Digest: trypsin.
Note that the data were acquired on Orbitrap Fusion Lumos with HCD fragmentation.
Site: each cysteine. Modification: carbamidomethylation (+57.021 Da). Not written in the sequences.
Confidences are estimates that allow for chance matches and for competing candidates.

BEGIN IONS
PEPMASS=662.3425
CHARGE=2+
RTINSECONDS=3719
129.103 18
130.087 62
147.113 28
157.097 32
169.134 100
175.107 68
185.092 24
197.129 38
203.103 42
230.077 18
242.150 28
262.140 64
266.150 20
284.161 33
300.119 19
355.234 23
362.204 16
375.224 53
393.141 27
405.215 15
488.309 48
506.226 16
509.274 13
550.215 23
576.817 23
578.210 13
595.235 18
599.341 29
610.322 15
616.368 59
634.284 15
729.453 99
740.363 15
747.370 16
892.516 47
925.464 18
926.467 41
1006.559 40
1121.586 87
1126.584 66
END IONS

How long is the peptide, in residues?
Its length is 11 residues.

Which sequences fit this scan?
1. TTDNYIQIIDK: very high, 99%

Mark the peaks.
[(147.113, "y1+"), (262.140, "y2+"), (375.224, "y3+"), (488.309, "y4+"), (616.368, "y5+"), (729.453, "y6+"), (892.516, "y7+"), (1006.559, "y8+"), (1121.586, "y9+"), (203.103, "b2+"), (595.235, "b5+"), (129.103, "y1-H2O+"), (130.087, "y1-NH3+"), (599.341, "y5-NH3+"), (185.092, "b2-H2O+"), (300.119, "b3-H2O+"), (578.210, "b5-NH3+"), (175.107, "a2+"), (230.077, "int(DN)"), (242.150, "int(IQ)"), (355.234, "int(IQI)"), (393.141, "int(DNY)"), (405.215, "int(YIQ)"), (506.226, "int(DNYI)")]

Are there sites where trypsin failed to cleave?
There are none.

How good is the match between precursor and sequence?
theoretical_mz=662.3432; error=-1.0 ppm.